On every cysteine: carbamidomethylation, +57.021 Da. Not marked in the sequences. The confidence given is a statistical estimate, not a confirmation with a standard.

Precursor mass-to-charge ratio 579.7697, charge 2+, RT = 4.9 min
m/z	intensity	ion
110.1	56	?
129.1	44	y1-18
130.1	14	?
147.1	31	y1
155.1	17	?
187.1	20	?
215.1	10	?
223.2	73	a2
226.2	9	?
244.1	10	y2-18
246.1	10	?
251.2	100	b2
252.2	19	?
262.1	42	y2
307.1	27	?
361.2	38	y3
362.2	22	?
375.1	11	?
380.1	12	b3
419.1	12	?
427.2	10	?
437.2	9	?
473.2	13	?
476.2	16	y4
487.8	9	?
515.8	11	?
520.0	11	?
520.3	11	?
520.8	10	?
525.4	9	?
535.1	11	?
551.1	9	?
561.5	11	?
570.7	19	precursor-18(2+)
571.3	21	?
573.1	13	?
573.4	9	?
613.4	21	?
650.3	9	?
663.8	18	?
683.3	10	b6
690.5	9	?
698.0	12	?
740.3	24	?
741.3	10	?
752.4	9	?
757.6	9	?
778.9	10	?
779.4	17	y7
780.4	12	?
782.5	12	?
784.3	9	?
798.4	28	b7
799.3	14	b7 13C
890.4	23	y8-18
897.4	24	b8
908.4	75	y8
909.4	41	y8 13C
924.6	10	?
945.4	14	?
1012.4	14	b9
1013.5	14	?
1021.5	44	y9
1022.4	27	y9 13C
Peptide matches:
1) HLESSEDVDK | 99%
Modifications: none; Elemental formula: C47H75N13O21; Error: +4.1 ppm; Explained intensity: 54%; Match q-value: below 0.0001; Organism: Nitrosopumilus maritimus

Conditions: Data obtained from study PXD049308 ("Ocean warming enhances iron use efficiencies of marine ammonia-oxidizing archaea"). Taxonomy: Nitrosopumilus maritimus SCM1. Sample conditions: strain: SCM1; material: whole cells; medium: trace metal clean medium with 1 mM ammonia. The digest was prepared with trypsin. Instrument: Orbitrap Fusion. Fragment tolerance: 0.5 m/z.